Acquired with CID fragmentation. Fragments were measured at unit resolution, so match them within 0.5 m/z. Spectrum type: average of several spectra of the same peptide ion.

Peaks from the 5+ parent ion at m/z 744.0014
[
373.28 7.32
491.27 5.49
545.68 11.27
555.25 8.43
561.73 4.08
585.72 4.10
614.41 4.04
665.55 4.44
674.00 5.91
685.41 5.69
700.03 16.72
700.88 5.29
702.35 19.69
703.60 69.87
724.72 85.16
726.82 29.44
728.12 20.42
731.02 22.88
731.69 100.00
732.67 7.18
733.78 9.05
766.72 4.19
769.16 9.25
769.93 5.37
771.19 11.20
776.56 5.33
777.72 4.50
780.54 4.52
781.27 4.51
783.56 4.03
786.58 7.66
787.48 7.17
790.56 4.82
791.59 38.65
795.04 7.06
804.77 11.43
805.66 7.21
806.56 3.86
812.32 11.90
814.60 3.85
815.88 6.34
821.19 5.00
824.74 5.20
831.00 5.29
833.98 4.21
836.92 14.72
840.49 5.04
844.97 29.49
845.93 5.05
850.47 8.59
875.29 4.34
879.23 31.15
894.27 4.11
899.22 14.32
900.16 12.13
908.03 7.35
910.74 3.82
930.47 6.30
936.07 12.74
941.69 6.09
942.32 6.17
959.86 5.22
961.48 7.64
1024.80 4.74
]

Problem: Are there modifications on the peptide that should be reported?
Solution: Yep: oxidation on M2.

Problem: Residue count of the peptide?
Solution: Peptide length = 34 residues.

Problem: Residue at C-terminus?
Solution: A (alanine).

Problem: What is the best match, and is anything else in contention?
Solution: GM[Oxidation]HGGVPGGKQFIENGSEFAQKLLKKFSLLKPWA (very high, 98%)

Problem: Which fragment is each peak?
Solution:
y3	373.28
b6	555.25
y5	614.41
y20+++	769.16
y21+++	812.32
y7	814.60
y8	961.48

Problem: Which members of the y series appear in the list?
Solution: y3, y5, y7, y8, y20 and y21.

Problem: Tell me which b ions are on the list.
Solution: b6.

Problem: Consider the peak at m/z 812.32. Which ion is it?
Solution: It is y21+++ at m/z 812.32: the last 21 residues (ENGSEFAQKLLKKFSLLKPWA), charge 3+.